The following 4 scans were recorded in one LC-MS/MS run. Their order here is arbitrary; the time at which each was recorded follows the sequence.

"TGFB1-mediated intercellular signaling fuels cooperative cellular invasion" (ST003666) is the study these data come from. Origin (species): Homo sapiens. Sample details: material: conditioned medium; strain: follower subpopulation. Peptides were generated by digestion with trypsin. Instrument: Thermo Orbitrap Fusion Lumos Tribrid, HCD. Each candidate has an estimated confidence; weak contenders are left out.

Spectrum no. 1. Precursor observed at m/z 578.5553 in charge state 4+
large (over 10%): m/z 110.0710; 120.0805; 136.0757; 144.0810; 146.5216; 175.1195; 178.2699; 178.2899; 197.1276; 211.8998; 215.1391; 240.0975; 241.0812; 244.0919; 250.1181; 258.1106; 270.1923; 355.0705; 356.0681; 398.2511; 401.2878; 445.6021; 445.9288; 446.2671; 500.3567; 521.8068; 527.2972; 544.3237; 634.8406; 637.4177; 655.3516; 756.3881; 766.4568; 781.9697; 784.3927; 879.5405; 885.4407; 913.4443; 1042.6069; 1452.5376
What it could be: {"RLQEQEELENYIEHVLLR": "high, 99%"}
Marked peaks: 766.4568 -> y6, 398.2511 -> b3, 527.2972 -> b4, 879.5405 -> y7, 655.3516 -> b5, 637.4177 -> y5, 913.4443 -> b7, 136.0757 -> imm(Y), 784.3927 -> b6, 401.2878 -> y3, 500.3567 -> y4, 240.0975 -> int(QE-H2O), 270.1923 -> b2, 885.4407 -> a7, 175.1195 -> y1, 521.8068 -> y8^2, 1042.6069 -> y8, 110.0710 -> imm(H), 634.8406 -> y10-NH3^2, 258.1106 -> int(QE), 244.0919 -> int(EN)
Retention time: 53.6 min

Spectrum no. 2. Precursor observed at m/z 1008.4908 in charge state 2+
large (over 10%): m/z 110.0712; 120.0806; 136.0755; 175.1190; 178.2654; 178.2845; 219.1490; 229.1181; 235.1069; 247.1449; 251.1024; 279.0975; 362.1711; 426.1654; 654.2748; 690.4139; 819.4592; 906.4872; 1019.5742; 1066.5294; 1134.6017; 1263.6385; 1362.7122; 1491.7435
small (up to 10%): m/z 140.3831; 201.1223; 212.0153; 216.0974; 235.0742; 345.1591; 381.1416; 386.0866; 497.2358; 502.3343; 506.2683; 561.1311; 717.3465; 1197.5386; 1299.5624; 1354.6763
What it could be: {"YDFVEVEDISETSTIIR": "high, 99%"}
Marked peaks: 120.0806 -> imm(F), 906.4872 -> y8, 1263.6385 -> y11, 279.0975 -> b2, 1019.5742 -> y9, 426.1654 -> b3, 1362.7122 -> y12, 1134.6017 -> y10, 219.1490 -> int(FV-CO), 175.1190 -> y1, 1491.7435 -> y13, 136.0755 -> imm(Y), 229.1181 -> int(VE), 690.4139 -> y6, 819.4592 -> y7, 251.1024 -> a2, 654.2748 -> b5, 247.1449 -> int(FV), 362.1711 -> int(DFV), 201.1223 -> int(IS), 502.3343 -> y4, 1197.5386 -> b10
Retention time: 50.8 min

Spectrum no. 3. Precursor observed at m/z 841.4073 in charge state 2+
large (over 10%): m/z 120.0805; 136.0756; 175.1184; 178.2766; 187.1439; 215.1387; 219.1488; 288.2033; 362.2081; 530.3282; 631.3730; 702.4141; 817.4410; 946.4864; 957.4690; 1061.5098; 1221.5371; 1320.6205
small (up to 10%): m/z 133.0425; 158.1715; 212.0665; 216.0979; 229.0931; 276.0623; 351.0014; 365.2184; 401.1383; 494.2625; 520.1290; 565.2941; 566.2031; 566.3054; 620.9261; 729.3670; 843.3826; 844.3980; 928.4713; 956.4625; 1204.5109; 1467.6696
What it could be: {"TIFVC[+57.0215]DEDATLELR": "high, 99%"}
Marked peaks: 187.1439 -> a2, 1221.5371 -> y10, 215.1387 -> b2, 702.4141 -> y6, 120.0805 -> imm(F), 946.4864 -> y8, 1061.5098 -> y9, 362.2081 -> b3, 288.2033 -> y2, 1320.6205 -> y11, 817.4410 -> y7, 175.1184 -> y1, 631.3730 -> y5, 530.3282 -> y4, 1204.5109 -> y10-NH3, 1467.6696 -> y12, 276.0623 -> int(C[+57.0215]D), 133.0425 -> imm(C(cam)), 928.4713 -> y8-H2O
Retention time: 40.6 min

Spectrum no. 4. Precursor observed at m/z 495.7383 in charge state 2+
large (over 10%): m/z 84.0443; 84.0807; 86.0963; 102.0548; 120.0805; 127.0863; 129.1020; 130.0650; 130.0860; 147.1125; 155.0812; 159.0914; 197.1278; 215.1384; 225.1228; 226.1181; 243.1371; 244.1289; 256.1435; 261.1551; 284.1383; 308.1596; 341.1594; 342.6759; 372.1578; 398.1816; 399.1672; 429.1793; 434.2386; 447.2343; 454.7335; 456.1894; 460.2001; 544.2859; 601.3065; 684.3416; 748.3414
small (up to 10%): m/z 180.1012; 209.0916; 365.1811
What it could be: {"ELM[+15.9949]GPWNK": "high, 99%"}
Marked peaks: 215.1384 -> a2, 129.1020 -> y1-H2O, 261.1551 -> y2, 86.0963 -> imm(L/I), 601.3065 -> y5, 372.1578 -> b3-H2O, 84.0807 -> imm(K-NH3), 147.1125 -> y1, 544.2859 -> y4, 127.0863 -> int(GP-CO), 256.1435 -> int(PW-CO), 130.0860 -> y1-NH3, 159.0914 -> imm(W), 155.0812 -> int(GP), 341.1594 -> int(GPW), 244.1289 -> y2-NH3, 284.1383 -> int(PW), 84.0443 -> imm(E-H2O), 429.1793 -> b4-H2O, 684.3416 -> y6-CH4SO, 447.2343 -> y3, 102.0548 -> a1, 398.1816 -> int(PWN), 225.1228 -> b2-H2O, 748.3414 -> y6
Retention time: 15.5 min